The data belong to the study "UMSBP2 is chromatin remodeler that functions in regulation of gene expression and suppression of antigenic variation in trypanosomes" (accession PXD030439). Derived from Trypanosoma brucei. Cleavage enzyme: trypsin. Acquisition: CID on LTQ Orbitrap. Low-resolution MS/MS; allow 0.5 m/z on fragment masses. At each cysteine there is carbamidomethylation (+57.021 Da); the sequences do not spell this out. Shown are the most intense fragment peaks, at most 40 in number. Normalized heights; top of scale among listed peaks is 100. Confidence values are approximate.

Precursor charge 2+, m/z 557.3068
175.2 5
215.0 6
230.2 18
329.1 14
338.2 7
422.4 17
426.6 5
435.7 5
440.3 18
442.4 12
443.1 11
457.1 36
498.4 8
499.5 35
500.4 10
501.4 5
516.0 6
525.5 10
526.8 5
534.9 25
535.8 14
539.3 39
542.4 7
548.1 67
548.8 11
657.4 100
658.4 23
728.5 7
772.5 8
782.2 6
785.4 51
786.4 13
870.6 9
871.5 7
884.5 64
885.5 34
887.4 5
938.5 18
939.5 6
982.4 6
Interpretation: TQVGAPGSLAGR (0.90)
Molecular formula: C46H80N16O16
Calculated mass: 1112.5938 Da
Mass error: +4.7 ppm
Intensity explained: 63%
Bond coverage: 5 of 11
Ion assignments: y1 175.2; y2-NH3 215.0; b2 230.2; b3 329.1; b5-NH3 440.3; y10²⁺ 443.1; b5 457.1; y6-H2O 542.4; precursor-H2O²⁺ 548.1; y7 657.4; y7 isotope 658.4; y8 728.5; y9 785.4; y9 isotope 786.4; y10 884.5; y10 isotope 885.5